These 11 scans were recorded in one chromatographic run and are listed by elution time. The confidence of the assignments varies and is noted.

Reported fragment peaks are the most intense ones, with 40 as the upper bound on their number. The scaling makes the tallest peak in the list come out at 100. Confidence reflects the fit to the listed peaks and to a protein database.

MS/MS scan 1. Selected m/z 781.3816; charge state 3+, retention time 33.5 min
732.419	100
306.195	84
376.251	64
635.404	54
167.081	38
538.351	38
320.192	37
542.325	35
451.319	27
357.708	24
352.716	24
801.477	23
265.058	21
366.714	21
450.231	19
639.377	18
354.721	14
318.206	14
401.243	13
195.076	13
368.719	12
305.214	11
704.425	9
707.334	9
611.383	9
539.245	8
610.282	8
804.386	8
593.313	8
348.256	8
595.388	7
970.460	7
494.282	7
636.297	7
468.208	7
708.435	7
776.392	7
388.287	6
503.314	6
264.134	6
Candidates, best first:
  (tmtpro)-APS(ph)PPPPGSEAAPS(ph)PSK(tmtpro) (confidence 0.99)
Chemical formula: C85[13C]14H160N20[15N]4O36P2
Mass error: -1.0 ppm
Share of listed intensity explained: 47%
Protein: Scavenger receptor class F member 2 (SCARF2, Q96GP6)
Precursor neutral mass: 2341.123 Da
Ions assigned:
ion	m/z
y1	451.32
y2	538.35
y3	635.40
y3^2	318.21
y5^2	450.23
b1	376.25
y4-98	704.43
y4-98^2	352.72
y5-98	801.48
y5-98^2	401.24
b3-98	542.33
b4-98	639.38
a1	348.26
int PS(ph)	265.06
int PPGSE	468.21
int PPGSEA	539.25
whole tag	305.21

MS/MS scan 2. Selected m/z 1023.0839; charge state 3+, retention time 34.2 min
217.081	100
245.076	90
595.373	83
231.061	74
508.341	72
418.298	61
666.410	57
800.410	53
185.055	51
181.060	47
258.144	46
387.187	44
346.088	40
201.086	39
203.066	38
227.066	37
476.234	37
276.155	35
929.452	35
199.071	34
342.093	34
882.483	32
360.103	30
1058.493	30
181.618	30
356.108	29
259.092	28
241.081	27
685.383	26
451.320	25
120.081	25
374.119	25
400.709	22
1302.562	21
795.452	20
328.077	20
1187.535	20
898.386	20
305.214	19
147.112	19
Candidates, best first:
  (tmtpro)-LS(ph)S(ph)EDEEEDEAEDDQSEASGK(tmtpro) (confidence 0.90)
Chemical formula: C104[13C]14H187N25[15N]4O61P2
Mass error: +1.6 ppm
Share of listed intensity explained: 32%
Protein: Neuroguidin (NGDN, Q8NEJ9)
Precursor neutral mass: 3066.230 Da
Ions assigned:
ion	m/z
y1	451.32
y2	508.34
y3	595.37
y4	666.41
y5	795.45
y6	882.48
b1	418.30
b5-98	898.39
int EDD-18	342.09
int EDE-18	356.11
int EDD	360.10
int EDE	374.12
whole tag	305.21

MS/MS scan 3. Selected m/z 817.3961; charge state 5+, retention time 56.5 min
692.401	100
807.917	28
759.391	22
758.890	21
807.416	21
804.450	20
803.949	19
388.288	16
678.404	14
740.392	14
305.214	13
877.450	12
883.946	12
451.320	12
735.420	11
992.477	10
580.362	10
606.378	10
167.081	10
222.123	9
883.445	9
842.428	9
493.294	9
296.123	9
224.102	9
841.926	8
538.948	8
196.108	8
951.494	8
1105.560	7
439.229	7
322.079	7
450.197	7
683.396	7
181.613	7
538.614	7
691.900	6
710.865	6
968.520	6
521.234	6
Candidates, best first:
  (tmtpro)-STLESEK(tmtpro)PGS(ph)PEAAETS(ph)PPSNIIDHC(cam)EK(tmtpro) (confidence 0.95)
Chemical formula: C149[13C]21H277N37[15N]6O65P2S
Mass error: +0.7 ppm
Share of listed intensity explained: 75%
Protein: Remodeling and spacing factor 1 (RSF1, Q96T23)
Precursor neutral mass: 4081.944 Da
Ions assigned:
ion	m/z
y1	451.32
y2	580.36
y3	740.39
y4	877.45
y4^2	439.23
y5	992.48
y6	1105.56
y10^2	758.89
y11^2	807.42
y11^3	538.61
b2	493.29
b3	606.38
b4	735.42
b6	951.49
b7^2	692.40
y12-98^2	841.93
b7-18^2	683.40
b10-98^2	803.95
int PGS(ph)	322.08
whole tag	305.21
y11^3 isotope	538.95
y10^2 isotope	759.39
b10-98^2 isotope	804.45
y11^2 isotope	807.92
y12-98^2 isotope	842.43

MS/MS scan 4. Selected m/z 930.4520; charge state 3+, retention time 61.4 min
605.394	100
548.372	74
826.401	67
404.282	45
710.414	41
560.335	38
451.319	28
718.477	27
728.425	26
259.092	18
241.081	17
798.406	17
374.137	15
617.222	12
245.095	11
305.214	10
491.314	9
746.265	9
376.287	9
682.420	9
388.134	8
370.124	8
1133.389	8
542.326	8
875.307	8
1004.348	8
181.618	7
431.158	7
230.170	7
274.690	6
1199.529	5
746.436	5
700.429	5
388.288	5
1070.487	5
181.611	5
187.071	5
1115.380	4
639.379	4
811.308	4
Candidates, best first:
  (tmtpro)-VSS(ph)PAPM(ox)EGGEEEEELLGPK(tmtpro) (confidence 0.98)
Chemical formula: C104[13C]14H192N23[15N]4O45PS
Mass error: -1.2 ppm
Share of listed intensity explained: 81%
Protein: AT-rich interactive domain-containing protein 1A (ARID1A, O14497)
Precursor neutral mass: 2788.334 Da
Ions assigned:
ion	m/z
y1	451.32
y2	548.37
y2^2	274.69
y3	605.39
y4	718.48
b1	404.28
b2	491.31
b5	826.40
b7	1070.49
b8	1199.53
b3-98	560.34
b5-98	728.43
a1	376.29
a5	798.41
int EG	187.07
int EE-18	241.08
int PM(ox)	245.10
int EE	259.09
int EEE-18	370.12
int PM(ox)E	374.14
int EEE	388.13
int PM(ox)EG	431.16
int PM(ox)EGGE	617.22
whole tag	305.21

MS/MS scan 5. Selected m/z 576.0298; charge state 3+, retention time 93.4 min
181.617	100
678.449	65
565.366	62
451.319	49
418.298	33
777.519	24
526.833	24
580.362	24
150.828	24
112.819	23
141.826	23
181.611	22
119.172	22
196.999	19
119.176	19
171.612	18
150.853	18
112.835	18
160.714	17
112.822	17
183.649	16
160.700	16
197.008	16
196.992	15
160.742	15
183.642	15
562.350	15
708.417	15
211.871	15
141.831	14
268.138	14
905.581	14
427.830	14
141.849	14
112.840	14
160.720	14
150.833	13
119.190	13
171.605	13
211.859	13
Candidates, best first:
  (tmtpro)-LFLVQLQEK(tmtpro) (confidence 0.99)
Chemical formula: C69[13C]14H138N14[15N]4O20
Mass error: -0.6 ppm
Share of listed intensity explained: 33%
Protein: Cleavage and polyadenylation specificity factor subunit 5 (NUDT21, O43809)
Precursor neutral mass: 1725.068 Da
Ions assigned:
ion	m/z
y1	451.32
y2	580.36
y3	708.42
b1	418.30
b2	565.37
b3	678.45
b4	777.52
b5	905.58
y2-18	562.35

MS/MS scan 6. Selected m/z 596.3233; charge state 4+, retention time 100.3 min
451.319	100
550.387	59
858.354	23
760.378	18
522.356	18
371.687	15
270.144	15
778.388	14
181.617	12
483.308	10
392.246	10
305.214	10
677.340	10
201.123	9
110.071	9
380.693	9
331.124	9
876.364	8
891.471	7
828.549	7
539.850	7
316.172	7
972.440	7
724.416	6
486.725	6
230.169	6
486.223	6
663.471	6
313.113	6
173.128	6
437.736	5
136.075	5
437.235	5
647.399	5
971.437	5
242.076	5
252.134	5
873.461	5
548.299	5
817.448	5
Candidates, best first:
  (tmtpro)-SS(ph)SETILSSLAGSDIVK(tmtpro) (confidence 0.50)
  (tmtpro)-SSS(ph)ETILSSLAGSDIVK(tmtpro) (confidence 0.50)
Localization is not certain.
Protein: Cerebellar degeneration-related protein 2 (CDR2, Q01850)
Precursor neutral mass: 2381.264 Da
Ions assigned for the leading candidate:
ion	m/z
y1	451.32
y2	550.39
y3	663.47
b1	392.25
b5	876.36
b3-98	548.30
b4-98	677.34
b5-98	778.39
b5-18	858.35
b6-98	891.47
b6-18	971.44
int LS-28	173.13
int LS	201.12
int AGSD	331.12
whole tag	305.21

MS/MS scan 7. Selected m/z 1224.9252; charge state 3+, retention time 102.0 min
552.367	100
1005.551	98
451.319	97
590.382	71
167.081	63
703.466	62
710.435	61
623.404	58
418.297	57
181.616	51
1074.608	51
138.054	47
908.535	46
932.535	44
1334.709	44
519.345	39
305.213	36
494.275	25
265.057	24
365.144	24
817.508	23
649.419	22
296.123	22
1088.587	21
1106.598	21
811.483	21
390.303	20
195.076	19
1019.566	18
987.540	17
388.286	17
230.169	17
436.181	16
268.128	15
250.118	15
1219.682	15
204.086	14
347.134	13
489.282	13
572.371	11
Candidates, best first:
  (tmtpro)-LTALNDSSLDLSMDSDNSMSVPS(ph)PTSATK(tmtpro) (confidence 0.98)
Chemical formula: C137[13C]14H253N34[15N]4O60PS2
Mass error: +2.5 ppm
Share of listed intensity explained: 66%
Protein: Poly(A) polymerase alpha (PAPOLA, P51003)
Precursor neutral mass: 3671.754 Da
Ions assigned:
ion	m/z
y1	451.32
y2	552.37
y3	623.40
y4	710.44
y5	811.48
y6	908.54
b1	418.30
b2	519.35
b3	590.38
b4	703.47
b5	817.51
b6	932.54
b7	1019.57
b8	1106.60
b9	1219.68
b10	1334.71
y7-98^2	489.28
y8-98	1074.61
b3-18	572.37
b8-18	1088.59
a1	390.30
int PS(ph)	265.06
whole tag	305.21

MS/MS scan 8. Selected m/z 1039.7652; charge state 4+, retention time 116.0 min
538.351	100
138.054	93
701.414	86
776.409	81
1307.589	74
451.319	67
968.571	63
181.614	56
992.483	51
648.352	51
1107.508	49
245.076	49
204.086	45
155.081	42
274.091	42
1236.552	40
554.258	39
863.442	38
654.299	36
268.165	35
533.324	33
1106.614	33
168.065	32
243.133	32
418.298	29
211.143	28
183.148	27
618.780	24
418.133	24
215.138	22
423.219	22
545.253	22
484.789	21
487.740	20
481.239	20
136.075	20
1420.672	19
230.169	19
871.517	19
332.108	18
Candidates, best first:
  (tmtpro)-LDDQSEDEALELEGPLITPGSGSIYSS(ph)PGLYSK(tmtpro) (confidence 0.45)
  (tmtpro)-LDDQSEDEALELEGPLIT(ph)PGSGSIYSSPGLYSK(tmtpro) (confidence 0.15)
  (tmtpro)-LDDQSEDEALELEGPLITPGSGSIYS(ph)SPGLYSK(tmtpro) (confidence 0.10)
  (tmtpro)-LDDQSEDEALELEGPLITPGSGS(ph)IYSSPGLYSK(tmtpro) (confidence 0.05)
Localization is not certain.
Precursor neutral mass: 4155.032 Da
Ions assigned for the leading candidate:
ion	m/z
y1	451.32
y2	538.35
y3	701.41
y5	871.52
y6	968.57
y6^2	484.79
b1	418.30
b2	533.32
b3	648.35
b4	776.41
b5	863.44
b6	992.48
b7	1107.51
b8	1236.55
b9	1307.59
b10	1420.67
int GP	155.08
int PL-28	183.15
int PL	211.14
int IT	215.14
int LE	243.13
int ED	245.08
int GPL	268.17
int SED	332.11
immonium Y	136.08

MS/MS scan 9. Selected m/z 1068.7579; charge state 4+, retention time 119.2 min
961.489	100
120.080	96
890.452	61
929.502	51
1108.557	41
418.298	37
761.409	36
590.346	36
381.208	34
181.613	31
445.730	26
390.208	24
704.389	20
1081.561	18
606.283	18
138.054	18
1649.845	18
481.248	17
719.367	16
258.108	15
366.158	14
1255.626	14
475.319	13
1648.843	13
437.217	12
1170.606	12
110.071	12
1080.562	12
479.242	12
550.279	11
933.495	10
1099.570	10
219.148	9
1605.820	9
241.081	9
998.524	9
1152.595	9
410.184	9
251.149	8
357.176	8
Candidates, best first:
  (tmtpro)-LGDNGEAFFVQETDNDQEVIPMHLATS(ph)PILSEGASR (confidence 0.90)
Chemical formula: C175[13C]7H285N46[15N]2O66PS
Mass error: -0.7 ppm
Share of listed intensity explained: 78%
Protein: Phosphatidate phosphatase LPIN1 (LPIN1, Q14693)
Precursor neutral mass: 4271.002 Da
Ions assigned:
ion	m/z
y4	390.21
y6	606.28
y7	719.37
y9	929.50
b1	418.30
b2	475.32
b3	590.35
b4	704.39
b5	761.41
b6	890.45
b7	961.49
b8	1108.56
b9	1255.63
y10-98	998.52
y11-98	1099.57
y12-98	1170.61
y16-98	1648.84
a7	933.50
a8	1080.56
int HL	251.15
int QE	258.11
int VQE	357.18
int PMH	366.16
int IPMH	479.24
int PMHLA	550.28
immonium H	110.07
immonium F	120.08
y16-98 isotope	1649.85

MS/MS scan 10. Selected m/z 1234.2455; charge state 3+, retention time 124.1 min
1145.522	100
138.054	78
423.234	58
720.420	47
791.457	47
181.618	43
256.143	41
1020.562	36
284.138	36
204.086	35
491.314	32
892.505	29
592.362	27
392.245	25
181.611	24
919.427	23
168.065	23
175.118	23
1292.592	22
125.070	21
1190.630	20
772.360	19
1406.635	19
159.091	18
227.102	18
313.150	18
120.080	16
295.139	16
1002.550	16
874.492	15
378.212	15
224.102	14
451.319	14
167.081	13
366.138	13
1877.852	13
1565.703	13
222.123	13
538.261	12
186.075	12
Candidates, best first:
  (tmtpro)-SVTQATQTS(ph)PGVPWPSQSANFPEFSFDFTR (confidence 0.75)
  (tmtpro)-SVTQATQT(ph)SPGVPWPSQSANFPEFSFDFTR (confidence 0.10)
  (tmtpro)-SVTQATQTSPGVPWPSQS(ph)ANFPEFSFDFTR (confidence 0.05)
  (tmtpro)-SVTQATQTSPGVPWPS(ph)QSANFPEFSFDFTR (confidence 0.05)
Localization is not certain.
Protein: Bridge-like lipid transfer protein family member 3B (BLTP3B, A0JNW5)
Precursor neutral mass: 3699.715 Da
Ions assigned for the leading candidate:
ion	m/z
y1	175.12
y3	423.23
y4	538.26
y6	772.36
y7	919.43
y9	1145.52
y10	1292.59
y11	1406.64
b1	392.25
b2	491.31
b3	592.36
b4	720.42
b5	791.46
b6	892.51
b7	1020.56
b6-18	874.49
b7-18	1002.55
b9-98	1190.63
int PE	227.10
int PW-28	256.14
int PW	284.14
int PSQ-18	295.14
int PSQ	313.15
immonium F	120.08
immonium W	159.09

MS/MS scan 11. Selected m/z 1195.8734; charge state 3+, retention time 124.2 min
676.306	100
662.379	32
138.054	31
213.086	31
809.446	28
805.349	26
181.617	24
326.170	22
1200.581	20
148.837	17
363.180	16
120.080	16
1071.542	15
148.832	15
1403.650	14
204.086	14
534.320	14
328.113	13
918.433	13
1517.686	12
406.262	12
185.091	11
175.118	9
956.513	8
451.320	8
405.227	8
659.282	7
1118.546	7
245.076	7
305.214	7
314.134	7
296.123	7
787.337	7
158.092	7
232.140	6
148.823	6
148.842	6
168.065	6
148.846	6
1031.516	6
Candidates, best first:
  (tmtpro)-TQQFFDEMADPDLLEESS(ph)SLLEPSEMGR (confidence 0.55)
  (tmtpro)-TQQFFDEMADPDLLEES(ph)SSLLEPSEMGR (confidence 0.40)
Localization is not certain.
Protein: V-type proton ATPase 116 kDa subunit a 1 (ATP6V0A1, Q93050)
Precursor neutral mass: 3584.598 Da
Ions assigned for the leading candidate:
ion	m/z
y1	175.12
y2	232.14
y3	363.18
y6	676.31
y7	805.35
y8	918.43
y9	1031.52
y10	1118.55
b1	406.26
b2	534.32
b3	662.38
b4	809.45
b5	956.51
b6	1071.54
b7	1200.58
b10	1517.69
y1-17	158.09
y6-17	659.28
y7-18	787.34
y13-98	1403.65
int PS	185.09
int DP	213.09
int DE	245.08
int EPS-18	296.12
int EPS	314.13
int PDL	326.17
int DPD	328.11
immonium F	120.08
whole tag	305.21

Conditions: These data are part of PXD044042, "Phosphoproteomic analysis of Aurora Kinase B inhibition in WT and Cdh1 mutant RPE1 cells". The sample comes from Homo sapiens. Sample conditions: strain: RPE1; material: cells; tmt mix: wild type and Cdh1 mutant, barasertib and untreated. Protein cleavage by trypsin. Instrument used: Orbitrap Eclipse. Fragmentation used: HCD.